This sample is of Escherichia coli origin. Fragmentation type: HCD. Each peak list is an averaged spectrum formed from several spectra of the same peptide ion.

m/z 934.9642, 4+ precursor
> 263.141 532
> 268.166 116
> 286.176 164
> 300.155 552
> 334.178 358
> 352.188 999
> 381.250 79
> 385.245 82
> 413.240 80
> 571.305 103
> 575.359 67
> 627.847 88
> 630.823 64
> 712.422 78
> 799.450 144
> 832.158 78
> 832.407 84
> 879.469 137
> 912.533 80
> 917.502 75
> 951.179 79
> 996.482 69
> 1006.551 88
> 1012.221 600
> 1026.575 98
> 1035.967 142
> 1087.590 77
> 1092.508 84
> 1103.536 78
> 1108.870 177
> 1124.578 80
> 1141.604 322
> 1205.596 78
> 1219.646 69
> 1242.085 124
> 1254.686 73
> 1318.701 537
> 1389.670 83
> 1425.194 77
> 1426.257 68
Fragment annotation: 300.155 (b3) | 385.245 (a4) | 413.240 (b4) | 571.305 (y10²⁺) | 575.359 (y5) | 627.847 (y11²⁺) | 712.422 (y6) | 799.450 (y7) | 912.533 (y8) | 1026.575 (y9) | 1092.508 (y19-H2O²⁺) | 1108.870 (y29³⁺) | 1124.578 (y10-NH3) | 1141.604 (y10) | 1242.085 (b22²⁺) | 1254.686 (y11)
Call: VAEIPELHAVSEFIHFAC(cam)TSEDIN(deam)NLSHALMLK, probability 75%; alternatively VAEIPELHAVSEFIHFAC(cam)TSEDINN(deam)LSHALMLK, probability 15%
Taxon: Escherichia coli